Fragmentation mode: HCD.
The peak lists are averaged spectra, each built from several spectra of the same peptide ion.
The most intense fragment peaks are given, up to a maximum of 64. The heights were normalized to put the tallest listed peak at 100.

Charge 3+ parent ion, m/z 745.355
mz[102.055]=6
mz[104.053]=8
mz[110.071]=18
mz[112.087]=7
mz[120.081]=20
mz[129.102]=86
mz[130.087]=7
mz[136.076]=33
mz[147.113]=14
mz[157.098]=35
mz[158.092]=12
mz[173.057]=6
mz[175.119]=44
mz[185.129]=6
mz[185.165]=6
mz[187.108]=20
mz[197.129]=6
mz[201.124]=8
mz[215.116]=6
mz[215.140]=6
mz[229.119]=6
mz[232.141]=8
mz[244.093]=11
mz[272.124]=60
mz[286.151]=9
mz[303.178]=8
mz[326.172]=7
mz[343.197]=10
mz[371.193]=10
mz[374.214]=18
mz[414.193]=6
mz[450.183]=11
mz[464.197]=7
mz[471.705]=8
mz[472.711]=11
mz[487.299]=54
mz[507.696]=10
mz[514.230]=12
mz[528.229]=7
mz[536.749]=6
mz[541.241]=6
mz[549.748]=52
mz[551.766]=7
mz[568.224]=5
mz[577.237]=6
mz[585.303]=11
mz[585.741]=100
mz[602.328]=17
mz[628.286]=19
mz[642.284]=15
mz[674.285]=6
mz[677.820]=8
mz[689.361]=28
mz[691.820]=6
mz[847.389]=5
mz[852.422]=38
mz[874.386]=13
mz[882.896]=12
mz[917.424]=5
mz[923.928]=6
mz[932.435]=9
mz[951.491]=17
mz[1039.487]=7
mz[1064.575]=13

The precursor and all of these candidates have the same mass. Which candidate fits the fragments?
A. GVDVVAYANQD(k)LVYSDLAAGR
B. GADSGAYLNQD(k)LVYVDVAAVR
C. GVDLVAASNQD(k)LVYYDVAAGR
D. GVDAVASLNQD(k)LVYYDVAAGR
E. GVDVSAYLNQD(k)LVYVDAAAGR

A; GVDVVAYANQD(k)LVYSDLAAGR. Number of matched b and y ions: 17 for A, 3 for B, 7 for C, 7 for D and 9 for E.

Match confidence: very strong, 99%
Annotation:
| m/z | ion |
|---|---|
| 175.119 | y1 |
| 232.141 | y2 |
| 303.178 | y3 |
| 374.214 | y4 |
| 487.299 | y5 |
| 602.328 | y6 |
| 689.361 | y7 |
| 852.422 | y8 |
| 951.491 | y9 |
| 1064.575 | y10 |
| 847.389 | y15 2+ |
| 882.896 | y16 2+ |
| 932.435 | y17 2+ |
| 1039.487 | y19 2+ |
| 157.098 | b2 |
| 272.124 | b3 |
| 371.193 | b4 |
| 158.092 | y1-NH3 |
| 215.116 | y2-NH3 |
| 286.151 | y3-NH3 |
| 585.303 | y6-NH3 |
| 874.386 | y16-NH3 2+ |
| 923.928 | y17-NH3 2+ |
| 129.102 | a2 |
| 343.197 | a4 |
| 185.129 | int LA |
| 201.124 | int DL-CO |
| 229.119 | int DL |
| 112.087 | imm. R-NH3 |
| 136.076 | imm. Y |